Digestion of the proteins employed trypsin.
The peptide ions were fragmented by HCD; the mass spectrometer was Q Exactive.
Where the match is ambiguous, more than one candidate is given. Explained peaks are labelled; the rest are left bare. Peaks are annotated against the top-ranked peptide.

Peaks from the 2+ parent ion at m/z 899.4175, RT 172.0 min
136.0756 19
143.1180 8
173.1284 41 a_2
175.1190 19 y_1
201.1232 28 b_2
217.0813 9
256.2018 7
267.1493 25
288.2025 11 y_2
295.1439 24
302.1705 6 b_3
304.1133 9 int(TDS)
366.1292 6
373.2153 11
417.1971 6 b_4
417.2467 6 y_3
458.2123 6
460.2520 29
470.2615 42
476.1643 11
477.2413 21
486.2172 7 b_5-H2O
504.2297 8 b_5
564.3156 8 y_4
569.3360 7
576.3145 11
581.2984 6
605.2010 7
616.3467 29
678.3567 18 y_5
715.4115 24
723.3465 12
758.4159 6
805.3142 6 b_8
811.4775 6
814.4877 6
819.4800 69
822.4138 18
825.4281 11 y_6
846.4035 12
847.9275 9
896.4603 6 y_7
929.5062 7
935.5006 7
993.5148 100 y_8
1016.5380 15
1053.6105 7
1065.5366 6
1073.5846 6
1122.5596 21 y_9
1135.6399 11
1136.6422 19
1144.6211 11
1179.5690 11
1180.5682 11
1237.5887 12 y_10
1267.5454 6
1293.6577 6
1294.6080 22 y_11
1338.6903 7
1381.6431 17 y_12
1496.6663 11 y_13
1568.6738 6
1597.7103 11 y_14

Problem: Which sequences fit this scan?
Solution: SITDSGDEPAFNFEIR (confidence 99%)
Likely also present: LSSSELDEIVM(+15.99)VGGSTR (2+, m/z 898.45): y_5 477.24, y_7 723.35, y_8 822.41, y_9 935.50, y_11 1179.57